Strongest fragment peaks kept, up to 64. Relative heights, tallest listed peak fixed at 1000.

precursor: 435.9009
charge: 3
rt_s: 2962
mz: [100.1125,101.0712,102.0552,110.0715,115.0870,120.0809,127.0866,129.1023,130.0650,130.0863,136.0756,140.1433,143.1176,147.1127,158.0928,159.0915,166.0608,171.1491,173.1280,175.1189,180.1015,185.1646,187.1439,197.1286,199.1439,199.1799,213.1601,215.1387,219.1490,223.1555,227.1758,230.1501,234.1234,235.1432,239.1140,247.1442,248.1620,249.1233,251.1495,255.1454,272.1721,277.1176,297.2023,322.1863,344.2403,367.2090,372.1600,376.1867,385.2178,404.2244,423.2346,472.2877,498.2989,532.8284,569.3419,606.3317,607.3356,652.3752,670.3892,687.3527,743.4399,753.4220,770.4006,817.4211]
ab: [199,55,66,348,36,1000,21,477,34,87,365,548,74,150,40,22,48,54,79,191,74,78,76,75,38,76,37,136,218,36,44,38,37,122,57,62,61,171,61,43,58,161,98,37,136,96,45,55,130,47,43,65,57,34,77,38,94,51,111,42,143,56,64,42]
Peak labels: y1 +K 147.1127 | y2 +T 248.1620 | y3 +H 385.2178 | y4 +L 498.2989 | y5 +A 569.3419 | y6 +T 670.3892 | y7 +M(+15.99) 817.4211 | b2 +VF 247.1442 | b3 +E 376.1867 | y1-H2O 129.1023 | y1-NH3 130.0863 | y2-H2O 230.1501 | y3-H2O 367.2090 | y6-H2O 652.3752 | y7-CH4SO 753.4220 | a2 219.1490 | internal-ALH 322.1863 | internal-TALH 423.2346 | immonium E 102.0552 | immonium H 110.0715 | immonium F 120.0809
Plausible peptides:
- VFELM(+15.99)TALHTK, probability 0.99
Modified residues: oxidation on M5
Precursor error: +0.8 ppm
Share of listed intensity explained: 45%
Backbone bonds with an ion: 9 of 10
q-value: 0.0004
Neutral mass: 1304.681 Da
Stretches of unproven order: V1-F2

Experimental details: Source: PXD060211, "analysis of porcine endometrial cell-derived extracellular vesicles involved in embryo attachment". Organism of origin: Sus scrofa domesticus. Sample details: strain: primary endometrial cells; material: extracellular vesicles from cell culture medium; medium: DMEM without fetal bovine serum. The digesting enzyme was trypsin. Recorded on Q Exactive.